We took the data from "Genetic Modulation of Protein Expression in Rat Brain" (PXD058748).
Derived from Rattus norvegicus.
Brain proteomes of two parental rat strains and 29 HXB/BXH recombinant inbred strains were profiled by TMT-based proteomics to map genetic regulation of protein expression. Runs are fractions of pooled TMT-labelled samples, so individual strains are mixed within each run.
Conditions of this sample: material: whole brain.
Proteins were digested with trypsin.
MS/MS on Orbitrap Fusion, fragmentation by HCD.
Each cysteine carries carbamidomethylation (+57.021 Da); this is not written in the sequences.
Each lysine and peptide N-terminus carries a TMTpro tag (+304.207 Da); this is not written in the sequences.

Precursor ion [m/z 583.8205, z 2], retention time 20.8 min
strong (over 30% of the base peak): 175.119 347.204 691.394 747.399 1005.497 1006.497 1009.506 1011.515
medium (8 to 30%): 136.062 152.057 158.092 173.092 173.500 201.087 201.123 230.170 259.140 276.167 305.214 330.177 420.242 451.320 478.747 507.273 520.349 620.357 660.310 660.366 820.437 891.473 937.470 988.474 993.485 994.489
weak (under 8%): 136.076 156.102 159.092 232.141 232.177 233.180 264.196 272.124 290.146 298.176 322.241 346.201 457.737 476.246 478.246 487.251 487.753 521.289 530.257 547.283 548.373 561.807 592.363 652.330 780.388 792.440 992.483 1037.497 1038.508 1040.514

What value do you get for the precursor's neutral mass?
1165.626 Da; that is (m/z − 1.00728) times 2.

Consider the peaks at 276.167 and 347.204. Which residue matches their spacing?
A gap of 71.037 fits alanine (A), residue mass 71.037.

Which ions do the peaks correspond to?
{"y7": 747.399, "y1": 175.119, "y3": 347.204, "b4": 691.394, "b5": 820.437, "b3": 620.357, "b2": 507.273, "y2-NH3": 259.140, "y1-NH3": 158.092, "b1": 420.242, "cleaved tag": 305.214, "b6": 891.473, "y3-NH3": 330.177, "y2": 276.167, "y6": 660.366, "int(AE)": 201.087, "int(AT)": 173.092, "int(SL)": 201.123, "y5": 547.283, "a3": 592.363, "y4": 476.246, "int(AEA)": 272.124, "y5-NH3": 530.257, "a5": 792.440}

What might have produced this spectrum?
DSLAEATR
Certainty: high